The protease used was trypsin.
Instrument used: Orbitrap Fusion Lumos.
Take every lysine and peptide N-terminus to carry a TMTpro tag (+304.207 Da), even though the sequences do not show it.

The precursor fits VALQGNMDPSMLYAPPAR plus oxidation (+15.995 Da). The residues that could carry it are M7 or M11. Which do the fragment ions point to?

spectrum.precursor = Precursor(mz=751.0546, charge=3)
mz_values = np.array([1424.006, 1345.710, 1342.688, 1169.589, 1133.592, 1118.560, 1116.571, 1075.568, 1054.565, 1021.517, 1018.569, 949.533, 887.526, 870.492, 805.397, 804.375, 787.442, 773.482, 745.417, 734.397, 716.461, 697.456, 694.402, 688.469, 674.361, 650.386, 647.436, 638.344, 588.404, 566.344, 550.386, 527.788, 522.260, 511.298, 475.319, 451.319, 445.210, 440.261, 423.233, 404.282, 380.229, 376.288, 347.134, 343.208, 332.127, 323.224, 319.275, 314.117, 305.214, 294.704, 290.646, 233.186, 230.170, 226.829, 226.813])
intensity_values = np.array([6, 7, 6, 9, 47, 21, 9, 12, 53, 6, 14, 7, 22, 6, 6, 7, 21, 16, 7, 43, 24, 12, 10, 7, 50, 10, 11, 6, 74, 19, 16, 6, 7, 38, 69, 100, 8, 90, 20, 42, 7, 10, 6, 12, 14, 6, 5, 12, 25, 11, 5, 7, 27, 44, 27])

The site that agrees with b7 at 1018.569, y10 at 1118.560 and b8 at 1133.592 is M11 and not M7. M11 is the site: VALQGNMDPSM[Oxidation]LYAPPAR.

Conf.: almost certain, 99%
Explained peaks: 305.214 (tag ion), 314.117 (internal PSM[Oxidation]-H2O), 332.127 (internal PSM[Oxidation]), 343.208 (y3), 376.288 (a1), 404.282 (b1), 423.233 (y4-NH3), 440.261 (y4), 445.210 (internal PSM[Oxidation]L), 475.319 (b2), 511.298 (y5), 588.404 (b3), 674.361 (y6), 688.469 (a4), 716.461 (b4), 773.482 (b5), 787.442 (y7), 870.492 (b6-NH3), 887.526 (b6), 1018.569 (b7), 1021.517 (y9), 1054.565 (y10-CH4SO), 1116.571 (b8-NH3), 1118.560 (y10), 1133.592 (b8), 1169.589 (y11-CH4SO)